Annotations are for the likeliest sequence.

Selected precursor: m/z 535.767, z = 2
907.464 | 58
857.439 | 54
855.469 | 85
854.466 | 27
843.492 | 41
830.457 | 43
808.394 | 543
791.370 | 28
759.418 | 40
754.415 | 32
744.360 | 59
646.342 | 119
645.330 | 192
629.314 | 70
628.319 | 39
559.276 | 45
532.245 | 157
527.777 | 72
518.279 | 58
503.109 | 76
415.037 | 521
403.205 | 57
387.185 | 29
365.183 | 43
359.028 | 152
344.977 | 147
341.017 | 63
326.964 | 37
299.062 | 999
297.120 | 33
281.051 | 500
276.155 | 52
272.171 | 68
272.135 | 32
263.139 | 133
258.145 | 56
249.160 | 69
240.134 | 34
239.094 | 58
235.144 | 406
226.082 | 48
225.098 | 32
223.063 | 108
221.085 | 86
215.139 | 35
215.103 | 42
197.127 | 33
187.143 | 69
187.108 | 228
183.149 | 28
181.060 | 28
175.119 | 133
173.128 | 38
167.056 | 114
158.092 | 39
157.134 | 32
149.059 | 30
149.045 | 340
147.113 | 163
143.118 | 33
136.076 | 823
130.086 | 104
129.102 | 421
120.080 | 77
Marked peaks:
175.12 y1
403.21 y3
532.25 y4
645.33 y5
808.39 y6
907.46 y7
263.14 b2
158.09 y1-NH3
272.14 y2-NH3
791.37 y6-NH3
235.14 a2
136.08 imm. Y
Rank 1: YVYIENNR
Chance of being right: 0.99
Molecular formula: C48H71N13O15 | Monoisotopic mass: 1069.5193 Da | Backbone bonds with an ion: 6 of 7 | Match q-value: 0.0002 | Measured neutral mass: 1069.519 Da | Residues the ladder does not order: none

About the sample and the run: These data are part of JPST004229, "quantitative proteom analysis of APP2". Species of origin: Arabidopsis thaliana. Proteolytic enzyme: trypsin. Tandem mass spectra were obtained on Orbitrap Exploris 480 by means of HCD fragmentation.